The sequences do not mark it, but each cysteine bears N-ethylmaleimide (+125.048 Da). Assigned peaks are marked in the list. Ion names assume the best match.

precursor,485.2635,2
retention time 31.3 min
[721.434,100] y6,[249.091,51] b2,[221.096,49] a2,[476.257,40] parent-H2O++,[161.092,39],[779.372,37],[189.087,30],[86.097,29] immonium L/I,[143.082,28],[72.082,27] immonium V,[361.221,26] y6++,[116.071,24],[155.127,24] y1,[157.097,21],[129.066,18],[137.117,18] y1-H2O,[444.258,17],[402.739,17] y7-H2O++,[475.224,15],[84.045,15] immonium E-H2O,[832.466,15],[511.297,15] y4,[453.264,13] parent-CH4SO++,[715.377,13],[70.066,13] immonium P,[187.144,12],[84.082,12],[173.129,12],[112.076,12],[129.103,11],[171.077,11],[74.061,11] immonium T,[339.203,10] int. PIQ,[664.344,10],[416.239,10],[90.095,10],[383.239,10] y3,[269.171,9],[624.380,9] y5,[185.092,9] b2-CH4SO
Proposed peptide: M[Oxidation]TPIQVEK[Label:13C(6)15N(2)]
How sure: very strong, 99%
PTMs: oxidation on M1 and a heavy SILAC label on K8 | Chemical formula: C35[13C]6H72N8[15N]2O14S | Monoisotopic mass: 968.5092 Da | Mass error: +3.3 ppm | Share of listed intensity explained: 57% | Bond coverage: 5 of 7 | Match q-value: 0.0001 | Protein match: Dipeptidase B, isoform A (Dip-B, Q9VFQ9) | Species: Drosophila melanogaster

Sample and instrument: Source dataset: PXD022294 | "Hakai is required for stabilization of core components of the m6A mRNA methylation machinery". The material is from Drosophila melanogaster. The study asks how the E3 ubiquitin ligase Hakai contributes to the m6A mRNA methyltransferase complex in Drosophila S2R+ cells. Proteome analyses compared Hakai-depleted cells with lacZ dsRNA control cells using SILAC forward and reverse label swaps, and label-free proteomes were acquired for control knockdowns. The proteins were cleaved with trypsin. Setup: Q Exactive Plus, HCD.